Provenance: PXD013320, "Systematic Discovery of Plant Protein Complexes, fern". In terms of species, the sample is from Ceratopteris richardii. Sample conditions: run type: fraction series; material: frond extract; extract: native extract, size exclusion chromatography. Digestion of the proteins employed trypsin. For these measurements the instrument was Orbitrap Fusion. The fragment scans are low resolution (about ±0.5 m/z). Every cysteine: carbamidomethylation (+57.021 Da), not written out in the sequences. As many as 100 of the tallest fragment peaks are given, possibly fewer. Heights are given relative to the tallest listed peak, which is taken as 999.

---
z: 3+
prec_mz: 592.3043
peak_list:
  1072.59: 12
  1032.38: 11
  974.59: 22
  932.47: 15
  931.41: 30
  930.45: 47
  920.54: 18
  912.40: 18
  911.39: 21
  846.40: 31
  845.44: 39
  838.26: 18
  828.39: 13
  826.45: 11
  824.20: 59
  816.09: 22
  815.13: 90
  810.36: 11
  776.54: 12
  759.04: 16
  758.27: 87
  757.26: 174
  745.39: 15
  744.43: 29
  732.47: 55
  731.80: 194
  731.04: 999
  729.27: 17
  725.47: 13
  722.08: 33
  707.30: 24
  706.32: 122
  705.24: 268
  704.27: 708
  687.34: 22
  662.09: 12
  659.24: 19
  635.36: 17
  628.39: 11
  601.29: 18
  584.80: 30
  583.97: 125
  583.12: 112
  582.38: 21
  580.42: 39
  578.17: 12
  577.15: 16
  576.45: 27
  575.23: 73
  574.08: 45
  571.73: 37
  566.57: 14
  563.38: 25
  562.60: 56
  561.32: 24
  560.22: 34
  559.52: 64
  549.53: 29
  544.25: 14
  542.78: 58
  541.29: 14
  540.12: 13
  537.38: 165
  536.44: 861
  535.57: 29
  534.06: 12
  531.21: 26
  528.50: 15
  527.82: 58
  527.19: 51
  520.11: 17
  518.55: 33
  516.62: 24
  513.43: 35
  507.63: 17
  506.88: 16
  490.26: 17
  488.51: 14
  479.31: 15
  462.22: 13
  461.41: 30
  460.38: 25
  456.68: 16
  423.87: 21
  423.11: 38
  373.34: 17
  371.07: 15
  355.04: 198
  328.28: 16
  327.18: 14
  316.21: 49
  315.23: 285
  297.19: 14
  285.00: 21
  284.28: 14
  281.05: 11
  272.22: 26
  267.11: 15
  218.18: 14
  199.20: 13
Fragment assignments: y3 +PAK = 315.23 | y7 = 744.43 | y8 +T = 845.44 | y9 +E = 974.59 | y10(2+) +P = 536.44 | b6 = 704.27 | b8 +PE = 930.45 | b13(2+) = 731.04 | b15(2+) +PA = 815.13 | b6 isotope = 705.24 | y7 isotope = 745.39 | b8 isotope = 931.41
Putative peptide: RAVYVDPETGKEDPAK
How sure: firm
Mods: none; Monoisotopic mass: 1773.8897 Da; Error: +0.8 ppm; Bond coverage: 6 of 15; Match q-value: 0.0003; Residues whose order the peaks leave open: R1-D6, G10-D13, P14-A15